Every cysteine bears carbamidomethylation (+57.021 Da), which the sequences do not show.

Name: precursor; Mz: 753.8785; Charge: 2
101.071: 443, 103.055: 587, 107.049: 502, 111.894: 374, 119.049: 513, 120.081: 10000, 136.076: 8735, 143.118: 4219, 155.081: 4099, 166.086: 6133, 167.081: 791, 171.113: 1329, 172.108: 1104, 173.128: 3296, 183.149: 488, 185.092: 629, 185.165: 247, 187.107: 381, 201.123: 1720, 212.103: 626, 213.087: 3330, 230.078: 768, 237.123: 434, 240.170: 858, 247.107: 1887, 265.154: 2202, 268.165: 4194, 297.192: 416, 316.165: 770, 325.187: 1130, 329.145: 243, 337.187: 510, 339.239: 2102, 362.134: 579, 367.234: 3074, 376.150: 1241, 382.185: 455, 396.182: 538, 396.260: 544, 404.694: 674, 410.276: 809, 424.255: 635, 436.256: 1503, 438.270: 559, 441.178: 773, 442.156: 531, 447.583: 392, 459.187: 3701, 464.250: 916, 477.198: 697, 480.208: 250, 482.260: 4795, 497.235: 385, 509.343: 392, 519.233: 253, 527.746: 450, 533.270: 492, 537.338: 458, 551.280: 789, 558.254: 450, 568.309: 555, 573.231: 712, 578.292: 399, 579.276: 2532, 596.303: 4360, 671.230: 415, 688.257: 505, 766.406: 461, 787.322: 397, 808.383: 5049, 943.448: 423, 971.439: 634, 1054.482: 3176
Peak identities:
166.086 y1
265.154 y2
171.113 b2
268.165 b3
325.187 b4
438.270 b5
537.338 b6
766.406 b8
143.118 a2
240.170 a3
297.192 a4
410.276 a5
509.343 a6
329.145 int(VDN)
367.234 int(PGLV)
376.150 int(PDY)
442.156 int(DNPD)
477.198 int(PDYT)
482.260 int(PGLVD)
596.303 int(PGLVDN)
120.081 F immonium
136.076 Y immonium
Suggested sequence: GIPGLVDNPDYTVF
Confidence: 99%
Runners-up: -
Modified residues: none
Molecular formula: C70H103N15O22
Explained intensity: 51%
Backbone bonds with an ion: 8 of 13
Cleavage: one end was not made by the enzyme
Residues whose order the peaks leave open: G1-I2, D7-N8, P9-T12

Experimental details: The sample material stems from Synechococcus elongatus PCC 7942 = FACHB-805. The study examines how thylakoid membranes and photosynthetic complexes are formed in the cyanobacterium Synechococcus elongatus PCC 7942. Thylakoid biogenesis was modulated by light: cultures were grown 14 days under growth light or high light, then the high-light culture was moved to low light for 5 days. Thylakoid membrane proteomes were compared across these stages by label-free quantification. Experimental condition: strain: PCC 7942; material: isolated thylakoid membranes; genotype: wild type; medium: BG11; treatment: growth light (40 µmol photons m-2 s-1); time: 14 days. The protease used was trypsin. Acquired on Q Exactive.